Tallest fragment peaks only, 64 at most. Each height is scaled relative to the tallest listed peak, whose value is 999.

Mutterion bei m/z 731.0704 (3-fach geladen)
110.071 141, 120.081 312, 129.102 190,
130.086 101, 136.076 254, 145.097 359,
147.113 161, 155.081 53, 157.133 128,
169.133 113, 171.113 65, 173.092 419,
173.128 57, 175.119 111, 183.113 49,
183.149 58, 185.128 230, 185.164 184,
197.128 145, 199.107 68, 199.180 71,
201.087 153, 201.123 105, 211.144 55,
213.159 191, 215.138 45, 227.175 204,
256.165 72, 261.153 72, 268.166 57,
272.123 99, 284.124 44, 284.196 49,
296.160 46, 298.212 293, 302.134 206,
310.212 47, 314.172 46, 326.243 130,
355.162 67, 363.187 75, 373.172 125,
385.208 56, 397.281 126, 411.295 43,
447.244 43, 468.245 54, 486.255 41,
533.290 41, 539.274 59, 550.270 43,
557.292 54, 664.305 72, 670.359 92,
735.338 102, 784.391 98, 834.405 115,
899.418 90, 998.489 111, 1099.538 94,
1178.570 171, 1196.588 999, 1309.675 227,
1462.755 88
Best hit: TAEALALLVLPTVDNHAVSEK
How sure: very strong, 99%
Competing matches: none
Monoisotopic mass: 2190.1896 Da
Precursor error: -0.1 ppm
Share of listed intensity explained: 80%
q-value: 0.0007
Measured neutral mass: 2190.189 Da
Order not fixed by the main ion series: T1-A2, L7-V9, N15-H16, A17-V18, S19-E20
Fragment annotation:
mz,ion
110.07,H immonium
129.10,y1-18
130.09,y1-17
145.10,a2
147.11,y1
155.08,b2-18
157.13,internal-AL-28
171.11,internal-AV
173.09,b2
173.13,internal-TV-28
183.11,internal-TV-18
183.15,internal-LP-28
185.13,internal-AL
185.16,internal-LV-28
199.11,internal-PT
199.18,internal-LL-28
201.09,internal-AE
201.12,internal-TV
211.14,internal-LP
213.16,internal-LV
227.18,internal-LL
256.17,internal-ALA
272.12,internal-AEA
284.12,b3-18
296.16,internal-EAL-18
298.21,internal-LAL
302.13,b3
310.21,internal-VLP
314.17,internal-EAL
326.24,internal-LLV
355.16,b4-18
363.19,y3
373.17,b4
385.21,internal-AEAL
397.28,internal-ALLV
411.30,internal-LALL
468.25,b5-18
486.26,b5
533.29,y5
550.27,y10(2+)
557.29,b6
664.31,internal-PTVDNH
784.39,y7
899.42,y8
998.49,y9
1099.54,y10
1178.57,y11-18
1196.59,y11
1309.68,y12

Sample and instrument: The study covers Spodoptera frugiperda and Trichoplusia ni. Sample conditions: strain: Sf21; material: cells; extract: tryptic peptides, high pH reversed-phase prefractionated; method: MaxQuant Andromeda peak list, HCD FTMS. Cleavage enzyme: trypsin. Note that fragments of known charge are reported as if singly charged.